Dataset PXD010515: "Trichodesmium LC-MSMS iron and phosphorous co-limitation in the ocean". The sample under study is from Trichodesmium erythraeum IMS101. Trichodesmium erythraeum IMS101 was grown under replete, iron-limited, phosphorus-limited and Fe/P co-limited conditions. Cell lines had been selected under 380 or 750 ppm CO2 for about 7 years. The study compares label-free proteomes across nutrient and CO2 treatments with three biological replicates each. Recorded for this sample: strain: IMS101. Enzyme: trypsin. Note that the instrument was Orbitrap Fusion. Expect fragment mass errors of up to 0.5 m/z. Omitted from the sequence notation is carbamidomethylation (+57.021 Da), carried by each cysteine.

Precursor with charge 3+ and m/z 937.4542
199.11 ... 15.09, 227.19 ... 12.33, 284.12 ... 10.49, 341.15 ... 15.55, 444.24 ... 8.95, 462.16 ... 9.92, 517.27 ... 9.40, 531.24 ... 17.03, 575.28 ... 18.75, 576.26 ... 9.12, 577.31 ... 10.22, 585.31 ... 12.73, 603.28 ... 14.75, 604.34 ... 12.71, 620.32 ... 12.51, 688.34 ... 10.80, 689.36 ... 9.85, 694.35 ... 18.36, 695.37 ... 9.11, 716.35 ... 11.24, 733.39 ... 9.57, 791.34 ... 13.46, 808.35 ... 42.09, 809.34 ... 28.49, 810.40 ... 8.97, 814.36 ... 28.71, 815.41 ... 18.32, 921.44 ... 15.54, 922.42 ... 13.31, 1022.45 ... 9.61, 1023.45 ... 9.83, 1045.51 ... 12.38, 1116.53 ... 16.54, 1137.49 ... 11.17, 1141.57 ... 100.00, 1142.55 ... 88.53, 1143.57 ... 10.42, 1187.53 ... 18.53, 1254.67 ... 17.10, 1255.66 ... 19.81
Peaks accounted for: y4 = 531.24, y5 = 694.35, y6 = 808.35, y7 = 921.44, y8 = 1022.45, b2 = 227.19, b13++ = 716.35, y6-NH3 = 791.34, a2 = 199.11, y5 isotope = 695.37, y6 isotope = 809.34
Call: LITPWGFSNIQSSENNTINYQNNR
Certainty: probable
Other contenders: none in contention
Formula: C122H184N36O41
Precursor mass error: -0.4 ppm
Explained intensity: 26%
Backbone bonds with an ion: 7 of 23
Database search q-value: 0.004
Protein: DUF3153 domain-containing protein (Tery_1147, Q116R5)
Residues: 171-194
Observed mass: 2809.341 Da
Order not shown by the fragments: T3-S13, E14-N16, Q21-R24